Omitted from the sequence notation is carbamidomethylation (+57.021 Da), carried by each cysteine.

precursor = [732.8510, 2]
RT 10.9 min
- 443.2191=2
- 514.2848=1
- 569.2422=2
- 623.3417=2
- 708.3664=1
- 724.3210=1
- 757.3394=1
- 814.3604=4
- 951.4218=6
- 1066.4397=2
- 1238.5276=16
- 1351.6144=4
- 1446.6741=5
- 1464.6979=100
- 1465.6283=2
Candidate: LITADHGNAEHMR (99%)
Modified residues: none | Elemental formula: C60H97N21O20S | Mass error: -4.4 ppm | Bonds covered: 8 of 12 | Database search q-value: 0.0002 | Source protein: 2,3-bisphosphoglycerate-independent phosphoglycerate mutase (gpmI, B2UMU5) | Species: Akkermansia muciniphila | Precursor neutral mass: 1463.687 Da | Peptide ends: one end was not made by the enzyme
Annotation: y3 = 443.22; y6 = 757.34; y7 = 814.36; y8 = 951.42; y9 = 1066.44; y10++ = 569.24; y11 = 1238.53; y12 = 1351.61; b5 = 514.28; b7 = 708.37; prec = 1464.70

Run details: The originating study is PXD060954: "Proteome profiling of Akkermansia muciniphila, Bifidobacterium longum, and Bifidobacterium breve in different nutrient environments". Origin (species): Akkermansia muciniphila ATCC BAA-835. Sample details: strain: ATCC BAA-835; treatment: monoculture; medium: BHI base medium; material: cell pellet; time: 24 h. The peptides come from proteins digested with trypsin. MS/MS acquired on timsTOF Pro.